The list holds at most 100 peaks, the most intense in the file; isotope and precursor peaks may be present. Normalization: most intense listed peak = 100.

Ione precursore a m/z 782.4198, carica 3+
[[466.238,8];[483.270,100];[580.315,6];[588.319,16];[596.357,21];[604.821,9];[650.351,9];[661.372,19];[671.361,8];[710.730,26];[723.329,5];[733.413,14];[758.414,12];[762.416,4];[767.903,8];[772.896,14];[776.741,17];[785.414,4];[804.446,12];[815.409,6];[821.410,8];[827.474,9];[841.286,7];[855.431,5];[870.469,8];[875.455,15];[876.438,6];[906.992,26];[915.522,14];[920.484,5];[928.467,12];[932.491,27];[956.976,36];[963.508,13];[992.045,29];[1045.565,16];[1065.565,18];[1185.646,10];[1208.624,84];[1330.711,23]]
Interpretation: TNFGIGH[Oxidation]SIKDLLEAHIPPGGR
P(correct): 0.35
Could also be: anything else (0.65)
Precursor neutral mass: 2344.238 Da
Peak assignments: 466.238 (y5-NH3); 483.270 (y5); 596.357 (y6); 650.351 (b12^2); 733.413 (y7); 776.741 (prec-NH3^3); 804.446 (y8); 875.455 (b16^2); 906.992 (y17^2); 992.045 (y19^2); 1065.565 (y20^2)

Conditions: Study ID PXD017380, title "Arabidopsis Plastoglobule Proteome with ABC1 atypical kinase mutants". Sample from Arabidopsis thaliana. Sample details: strain: Col-0; time: 2.5 weeks growth; medium: soil, 16 hour photoperiod. Enzymatic digestion was performed using trypsin. Instrument for these spectra: Q Exactive.